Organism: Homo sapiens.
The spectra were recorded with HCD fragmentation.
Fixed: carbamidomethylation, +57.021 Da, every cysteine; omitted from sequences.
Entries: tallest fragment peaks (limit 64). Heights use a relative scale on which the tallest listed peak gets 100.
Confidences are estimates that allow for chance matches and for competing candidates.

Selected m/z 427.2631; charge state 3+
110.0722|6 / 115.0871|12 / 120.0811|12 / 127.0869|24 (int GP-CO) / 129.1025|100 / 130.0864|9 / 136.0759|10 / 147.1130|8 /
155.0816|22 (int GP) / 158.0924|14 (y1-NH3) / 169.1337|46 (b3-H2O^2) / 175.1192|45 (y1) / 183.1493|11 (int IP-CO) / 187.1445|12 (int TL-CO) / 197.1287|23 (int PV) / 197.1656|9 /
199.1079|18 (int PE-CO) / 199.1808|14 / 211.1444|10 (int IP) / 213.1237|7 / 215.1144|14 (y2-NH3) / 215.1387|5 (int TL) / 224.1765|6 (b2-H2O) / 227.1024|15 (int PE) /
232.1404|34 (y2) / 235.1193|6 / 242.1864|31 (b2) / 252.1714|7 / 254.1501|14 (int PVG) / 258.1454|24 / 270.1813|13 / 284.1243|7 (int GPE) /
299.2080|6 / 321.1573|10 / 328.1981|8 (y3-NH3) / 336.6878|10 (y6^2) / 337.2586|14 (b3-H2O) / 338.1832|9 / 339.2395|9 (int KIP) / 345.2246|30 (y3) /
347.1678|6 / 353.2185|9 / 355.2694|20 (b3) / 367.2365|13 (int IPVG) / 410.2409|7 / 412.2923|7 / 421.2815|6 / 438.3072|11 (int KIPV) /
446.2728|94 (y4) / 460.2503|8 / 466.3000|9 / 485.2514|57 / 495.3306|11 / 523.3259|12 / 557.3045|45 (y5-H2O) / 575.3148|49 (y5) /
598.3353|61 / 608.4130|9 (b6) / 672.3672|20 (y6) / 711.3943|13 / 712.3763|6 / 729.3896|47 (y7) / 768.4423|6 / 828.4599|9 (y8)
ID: IKIPVGPETLGR
Confidence: 98%
Theoretical neutral mass: 1278.7660 Da; Backbone bonds with an ion: 10 of 11; Protein match: ATP synthase F(1) complex subunit beta, mitochondrial (ATP5F1B, P06576); Residues the ladder does not order: I1-K2